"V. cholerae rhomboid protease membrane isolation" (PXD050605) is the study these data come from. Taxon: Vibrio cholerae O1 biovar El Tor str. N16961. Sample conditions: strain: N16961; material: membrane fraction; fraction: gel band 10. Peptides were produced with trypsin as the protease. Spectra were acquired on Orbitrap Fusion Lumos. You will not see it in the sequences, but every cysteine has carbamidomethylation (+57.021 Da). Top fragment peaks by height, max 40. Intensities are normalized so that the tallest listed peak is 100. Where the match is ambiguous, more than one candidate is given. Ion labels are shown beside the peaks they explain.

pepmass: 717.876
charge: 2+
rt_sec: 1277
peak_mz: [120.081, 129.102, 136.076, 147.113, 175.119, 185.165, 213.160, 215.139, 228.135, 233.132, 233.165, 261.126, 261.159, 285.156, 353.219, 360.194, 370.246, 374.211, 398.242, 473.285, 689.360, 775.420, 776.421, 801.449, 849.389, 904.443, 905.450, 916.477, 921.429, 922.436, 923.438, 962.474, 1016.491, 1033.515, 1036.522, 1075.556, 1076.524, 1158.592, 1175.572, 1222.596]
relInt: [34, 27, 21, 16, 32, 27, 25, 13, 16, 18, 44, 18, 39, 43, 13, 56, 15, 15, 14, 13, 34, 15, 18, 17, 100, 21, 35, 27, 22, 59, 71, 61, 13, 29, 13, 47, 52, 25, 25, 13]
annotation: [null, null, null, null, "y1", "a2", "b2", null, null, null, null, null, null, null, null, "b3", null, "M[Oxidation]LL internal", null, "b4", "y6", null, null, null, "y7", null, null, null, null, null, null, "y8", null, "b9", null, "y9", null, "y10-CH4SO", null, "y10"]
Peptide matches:
- LVM[Oxidation]LLCGTENIR (confident, 99%)
Modifications: oxidation on M3; Chemical formula: C60H107N17O19S2; Monoisotopic mass: 1433.7371 Da; Intensity explained: 40%; Bond coverage: 7 of 11; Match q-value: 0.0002; Precursor neutral mass: 1433.737 Da; Order not fixed by the main ion series: L1-V2, G7-E9, N10-I11